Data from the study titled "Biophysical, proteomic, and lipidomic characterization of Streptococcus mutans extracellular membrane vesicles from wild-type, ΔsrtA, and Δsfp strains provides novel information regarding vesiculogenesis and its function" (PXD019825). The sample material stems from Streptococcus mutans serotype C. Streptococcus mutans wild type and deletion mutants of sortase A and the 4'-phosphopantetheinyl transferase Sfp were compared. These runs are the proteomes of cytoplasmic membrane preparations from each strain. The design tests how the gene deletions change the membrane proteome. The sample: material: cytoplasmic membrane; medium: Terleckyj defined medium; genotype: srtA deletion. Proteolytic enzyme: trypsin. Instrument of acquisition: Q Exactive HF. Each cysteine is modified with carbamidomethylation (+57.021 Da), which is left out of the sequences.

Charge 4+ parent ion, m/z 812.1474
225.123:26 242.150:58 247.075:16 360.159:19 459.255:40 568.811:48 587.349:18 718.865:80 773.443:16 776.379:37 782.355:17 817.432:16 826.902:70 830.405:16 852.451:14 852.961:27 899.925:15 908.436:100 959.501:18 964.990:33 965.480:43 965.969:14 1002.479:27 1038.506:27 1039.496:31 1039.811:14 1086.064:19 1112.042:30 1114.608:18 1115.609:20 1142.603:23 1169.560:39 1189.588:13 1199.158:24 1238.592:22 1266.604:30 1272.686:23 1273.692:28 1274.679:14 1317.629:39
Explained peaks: b2-17 225.123, b2 242.150, internal-MD 247.075, internal-MDL 360.159, y9^2+ 568.811, y12^2+ 718.865, y13^2+ 776.379, y14^2+ 826.902, y15-17^2+ 899.925, y15^2+ 908.436, y17^2+ 1038.506, y18^2+ 1112.042, y19^2+ 1169.560, y21^2+ 1266.604, b11 1317.629
Best candidate: LQMDLLGHDFFIYTDANDNTTNVLYRR
ID confidence: very likely, 90%
Calculated mass: 3244.5611 Da
Precursor error: -0.2 ppm
Matched intensity: 54%
Bonds covered: 11 of 26
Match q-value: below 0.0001
Protein match: Ribosome hibernation promoting factor (raiA, A0AAX1K1E3)
Position in protein: 145-171
Taxon: Streptococcus mutans
Precursor neutral mass: 3244.560 Da